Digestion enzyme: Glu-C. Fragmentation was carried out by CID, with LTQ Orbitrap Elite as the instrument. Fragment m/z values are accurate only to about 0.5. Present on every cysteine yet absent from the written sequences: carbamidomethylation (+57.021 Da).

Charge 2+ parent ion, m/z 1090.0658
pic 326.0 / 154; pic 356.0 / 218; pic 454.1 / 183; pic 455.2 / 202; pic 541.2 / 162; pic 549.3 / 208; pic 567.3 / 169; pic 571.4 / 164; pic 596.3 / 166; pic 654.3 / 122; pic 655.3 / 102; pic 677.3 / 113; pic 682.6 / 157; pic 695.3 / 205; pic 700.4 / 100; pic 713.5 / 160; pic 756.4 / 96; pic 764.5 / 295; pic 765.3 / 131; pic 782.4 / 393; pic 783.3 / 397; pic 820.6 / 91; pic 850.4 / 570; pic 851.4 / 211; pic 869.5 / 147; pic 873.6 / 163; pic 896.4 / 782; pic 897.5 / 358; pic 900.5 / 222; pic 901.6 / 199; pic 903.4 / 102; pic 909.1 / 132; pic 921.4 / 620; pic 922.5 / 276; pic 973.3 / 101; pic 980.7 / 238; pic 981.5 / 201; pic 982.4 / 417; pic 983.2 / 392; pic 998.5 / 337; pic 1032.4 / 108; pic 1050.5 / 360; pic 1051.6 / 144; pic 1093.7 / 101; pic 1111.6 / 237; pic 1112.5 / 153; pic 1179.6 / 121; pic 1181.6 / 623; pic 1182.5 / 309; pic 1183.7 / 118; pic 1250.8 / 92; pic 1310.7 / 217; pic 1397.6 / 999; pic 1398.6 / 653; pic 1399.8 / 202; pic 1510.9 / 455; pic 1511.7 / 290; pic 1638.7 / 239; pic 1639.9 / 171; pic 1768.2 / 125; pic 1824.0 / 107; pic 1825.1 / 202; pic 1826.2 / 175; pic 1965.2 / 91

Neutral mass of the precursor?
Applying (m/z − 1.00728) × 2 yields 2178.117 Da.

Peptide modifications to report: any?
No modification to report.

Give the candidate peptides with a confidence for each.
{"SQPVEKISELPAGSTTVVHAE": "99%"}

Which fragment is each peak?
1397.6: y14, 1398.6: y14 isotope, 1181.6: y12, 1510.9: y15, 982.4: y19++, 782.4: b7, 998.5: b9, 1182.5: y12 isotope, 764.5: b7-H2O, 1511.7: y15 isotope, 1638.7: y16, 1111.6: b10, 900.5: y9, 356.0: y3, 1310.7: y13, 455.2: y4, 1639.9: y16 isotope, 541.2: b5, 1112.5: b10 isotope, 869.5: b8, 1824.0: b18, 655.3: y6, 1093.7: b10-H2O, 756.4: y7